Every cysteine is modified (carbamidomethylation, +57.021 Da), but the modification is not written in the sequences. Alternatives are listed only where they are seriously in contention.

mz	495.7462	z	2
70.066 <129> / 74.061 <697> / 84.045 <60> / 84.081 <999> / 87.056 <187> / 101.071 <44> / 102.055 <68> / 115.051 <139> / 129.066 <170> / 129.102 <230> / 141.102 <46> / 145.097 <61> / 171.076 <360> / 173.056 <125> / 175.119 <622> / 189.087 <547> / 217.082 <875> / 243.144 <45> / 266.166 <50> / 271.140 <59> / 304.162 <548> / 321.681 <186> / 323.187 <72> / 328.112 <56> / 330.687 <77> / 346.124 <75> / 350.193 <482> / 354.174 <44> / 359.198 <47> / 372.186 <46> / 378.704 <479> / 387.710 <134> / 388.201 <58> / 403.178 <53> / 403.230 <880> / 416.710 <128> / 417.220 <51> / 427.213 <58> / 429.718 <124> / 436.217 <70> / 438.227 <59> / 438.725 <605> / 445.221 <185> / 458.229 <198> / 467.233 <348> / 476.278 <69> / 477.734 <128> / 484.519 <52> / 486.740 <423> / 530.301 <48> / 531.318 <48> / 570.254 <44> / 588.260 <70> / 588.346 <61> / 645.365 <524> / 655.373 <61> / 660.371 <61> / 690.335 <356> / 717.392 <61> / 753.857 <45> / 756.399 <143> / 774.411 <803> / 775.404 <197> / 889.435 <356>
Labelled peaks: 74.061 a_1, 84.045 immonium E-18, 102.055 immonium E, 175.119 y_1, 189.087 a_2, 217.082 b_2, 304.162 y_2, 323.187 y_4^2, 328.112 b_3-18, 346.124 b_3, 354.174 int. EK[GG]-18, 372.186 int. EK[GG], 378.704 y_5-18^2, 387.710 y_5^2, 403.230 y_3, 436.217 y_6-18^2, 445.221 y_6^2, 486.740 parent-18^2, 570.254 b_4-18, 588.260 b_4, 645.365 y_4, 756.399 y_5-18, 774.411 y_5, 889.435 y_6
Best hit: TDEK[GG]VER, probability 99%
Mods: a diglycine remnant of ubiquitin on K4
Elemental formula: C39H67N13O17
Error: +0.1 ppm
Share of listed intensity explained: 55%
Bond coverage: 6 of 6
Protein: Microsomal glutathione S-transferase 1 (Mgst1, Q91VS7)

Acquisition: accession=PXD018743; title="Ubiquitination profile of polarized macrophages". The origin of the sample is Mus musculus. Sample details: material: macrophages; treatment: interleukin-4; extract: K-ε-GG ubiquitin remnant peptide enrichment. Enzyme used for proteolysis: trypsin. The spectra come from Q Exactive, and fragmentation was by HCD.